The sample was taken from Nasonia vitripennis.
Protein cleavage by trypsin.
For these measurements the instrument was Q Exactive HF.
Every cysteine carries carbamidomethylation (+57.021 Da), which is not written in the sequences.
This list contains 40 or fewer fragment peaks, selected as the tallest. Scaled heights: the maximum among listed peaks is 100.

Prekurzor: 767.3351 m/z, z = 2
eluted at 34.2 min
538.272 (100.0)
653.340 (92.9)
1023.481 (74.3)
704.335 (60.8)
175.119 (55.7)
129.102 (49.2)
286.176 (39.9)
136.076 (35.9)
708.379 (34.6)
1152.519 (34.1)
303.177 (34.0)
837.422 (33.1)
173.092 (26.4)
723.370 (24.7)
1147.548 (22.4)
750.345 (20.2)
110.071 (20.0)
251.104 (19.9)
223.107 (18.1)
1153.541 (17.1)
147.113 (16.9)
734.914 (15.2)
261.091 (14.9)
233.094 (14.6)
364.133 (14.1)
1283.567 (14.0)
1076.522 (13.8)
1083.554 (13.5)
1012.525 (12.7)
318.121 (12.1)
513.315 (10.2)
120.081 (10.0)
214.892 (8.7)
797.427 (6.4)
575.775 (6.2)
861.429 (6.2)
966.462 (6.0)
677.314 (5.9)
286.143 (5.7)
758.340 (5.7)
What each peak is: y1 = 175.119, y4 = 538.272, y6 = 708.379, y7 = 837.422, y8 = 966.462, y9 = 1023.481, y10 = 1152.519, y11 = 1283.567, b2 = 251.104, b2-H2O = 233.094, b3-H2O = 364.133, a2 = 223.107, int(ME) = 261.091, imm H = 110.071, imm Y = 136.076
Best candidate: YSMEGEEGLPHER
Confidence in the match: 99%
Alternatives: none
Calculated mass: 1532.6566 Da
Precursor error: -0.6 ppm
Bond coverage: 8 of 12
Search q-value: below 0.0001
Residues whose order the peaks leave open: Y1-S2, G8-L9, P10-E12